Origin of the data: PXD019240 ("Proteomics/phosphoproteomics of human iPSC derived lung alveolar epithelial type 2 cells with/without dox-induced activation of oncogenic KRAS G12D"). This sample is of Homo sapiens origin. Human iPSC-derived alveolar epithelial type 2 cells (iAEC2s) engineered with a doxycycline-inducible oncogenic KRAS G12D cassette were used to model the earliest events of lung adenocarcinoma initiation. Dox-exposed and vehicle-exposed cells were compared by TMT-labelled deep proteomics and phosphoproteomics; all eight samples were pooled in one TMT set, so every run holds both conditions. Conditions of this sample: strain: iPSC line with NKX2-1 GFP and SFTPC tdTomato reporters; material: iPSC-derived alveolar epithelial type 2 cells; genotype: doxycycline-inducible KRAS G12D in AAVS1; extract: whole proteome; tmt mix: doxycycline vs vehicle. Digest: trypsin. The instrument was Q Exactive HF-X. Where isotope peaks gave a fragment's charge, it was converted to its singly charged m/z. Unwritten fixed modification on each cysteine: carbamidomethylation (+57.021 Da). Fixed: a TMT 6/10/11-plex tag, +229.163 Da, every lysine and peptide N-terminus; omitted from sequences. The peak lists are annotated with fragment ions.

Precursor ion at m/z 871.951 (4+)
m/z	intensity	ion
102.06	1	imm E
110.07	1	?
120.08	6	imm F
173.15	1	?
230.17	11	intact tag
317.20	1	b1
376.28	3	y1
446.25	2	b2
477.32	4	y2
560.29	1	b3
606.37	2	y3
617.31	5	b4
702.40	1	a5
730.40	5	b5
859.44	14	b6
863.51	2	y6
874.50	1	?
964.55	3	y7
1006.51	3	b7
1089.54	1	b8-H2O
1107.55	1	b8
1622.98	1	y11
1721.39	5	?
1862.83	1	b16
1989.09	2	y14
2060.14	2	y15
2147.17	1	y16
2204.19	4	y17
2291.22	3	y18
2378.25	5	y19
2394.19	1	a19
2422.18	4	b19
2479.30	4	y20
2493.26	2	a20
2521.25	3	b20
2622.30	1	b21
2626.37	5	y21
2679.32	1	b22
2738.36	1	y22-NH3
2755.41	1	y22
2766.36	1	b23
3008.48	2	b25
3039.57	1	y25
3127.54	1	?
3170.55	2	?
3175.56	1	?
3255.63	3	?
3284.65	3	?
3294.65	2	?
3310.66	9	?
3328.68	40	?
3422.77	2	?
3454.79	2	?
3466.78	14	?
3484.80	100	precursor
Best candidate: SENGLEFTSSGSANTETTKVTGSLETK + a sodium ion in place of a proton (+21.982 Da) (site open) (90%)
Protein: Non-selective voltage-gated ion channel VDAC1 (VDAC1, P21796); Taxon: Homo sapiens